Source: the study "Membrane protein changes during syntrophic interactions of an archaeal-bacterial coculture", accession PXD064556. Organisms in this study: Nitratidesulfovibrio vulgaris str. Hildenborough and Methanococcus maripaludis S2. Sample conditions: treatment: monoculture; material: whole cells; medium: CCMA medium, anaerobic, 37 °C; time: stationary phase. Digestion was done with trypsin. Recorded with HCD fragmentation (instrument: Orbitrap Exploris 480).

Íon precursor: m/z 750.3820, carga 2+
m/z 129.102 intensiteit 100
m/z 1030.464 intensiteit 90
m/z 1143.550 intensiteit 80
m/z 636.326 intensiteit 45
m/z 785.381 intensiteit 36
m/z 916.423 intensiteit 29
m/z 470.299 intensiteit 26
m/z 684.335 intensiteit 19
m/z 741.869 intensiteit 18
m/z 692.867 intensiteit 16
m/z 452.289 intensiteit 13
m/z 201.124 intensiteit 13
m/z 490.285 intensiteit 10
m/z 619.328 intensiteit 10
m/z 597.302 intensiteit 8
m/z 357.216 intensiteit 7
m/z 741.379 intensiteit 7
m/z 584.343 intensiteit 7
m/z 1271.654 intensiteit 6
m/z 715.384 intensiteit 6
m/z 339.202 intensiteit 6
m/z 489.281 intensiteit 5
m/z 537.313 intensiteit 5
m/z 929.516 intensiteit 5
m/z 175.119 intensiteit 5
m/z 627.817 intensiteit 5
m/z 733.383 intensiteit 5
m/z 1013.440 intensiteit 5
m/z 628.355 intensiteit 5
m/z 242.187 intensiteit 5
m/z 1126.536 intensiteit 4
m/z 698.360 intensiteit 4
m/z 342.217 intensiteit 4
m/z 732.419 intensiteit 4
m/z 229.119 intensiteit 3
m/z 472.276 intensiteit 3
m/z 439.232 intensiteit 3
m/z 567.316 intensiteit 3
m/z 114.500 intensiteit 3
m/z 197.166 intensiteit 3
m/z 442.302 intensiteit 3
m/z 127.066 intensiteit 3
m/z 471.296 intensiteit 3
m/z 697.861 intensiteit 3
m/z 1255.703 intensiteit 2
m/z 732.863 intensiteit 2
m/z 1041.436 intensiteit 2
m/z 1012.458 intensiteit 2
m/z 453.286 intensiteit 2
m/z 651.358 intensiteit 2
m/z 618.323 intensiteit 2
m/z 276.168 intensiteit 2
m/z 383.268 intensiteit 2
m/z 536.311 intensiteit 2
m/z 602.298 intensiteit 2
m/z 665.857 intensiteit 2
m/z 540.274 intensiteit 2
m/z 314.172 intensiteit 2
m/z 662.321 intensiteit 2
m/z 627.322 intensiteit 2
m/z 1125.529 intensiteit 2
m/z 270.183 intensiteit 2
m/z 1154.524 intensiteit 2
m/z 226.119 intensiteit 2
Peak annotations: 175.119 is y_1, 276.168 is y_2, 439.232 is y_3, 540.274 is y_4, 597.302 is y_5, 684.335 is y_6, 785.381 is y_7, 916.423 is y_8, 1030.464 is y_9, 1143.550 is y_10, 1271.654 is y_11, 636.326 is y_11^2, 692.867 is y_12^2, 229.119 is b_2, 357.216 is b_3, 470.299 is b_4, 584.343 is b_5, 715.384 is b_6, 1012.458 is y_9-H2O, 1013.440 is y_9-NH3, 627.322 is y_11-H2O^2, 627.817 is y_11-NH3^2, 339.202 is b_3-H2O, 452.289 is b_4-H2O, 567.316 is b_5-NH3, 698.360 is b_6-NH3, 201.124 is a_2, 442.302 is a_4, 741.379 is p-H2O^2, 741.869 is p-NH3^2, 242.187 is internal LK
Top hit: DLKLNMTSGTYTR (confidence 99%)
Molecular formula: C63H106N18O22S | Precursor error: +3.0 ppm | Explained intensity: 70% | Bonds covered: 12 of 12 | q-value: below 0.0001 | From protein: Type-2 serine--tRNA ligase (serS, O30520) | Species: Methanococcus maripaludis | Measured neutral mass: 1498.749 Da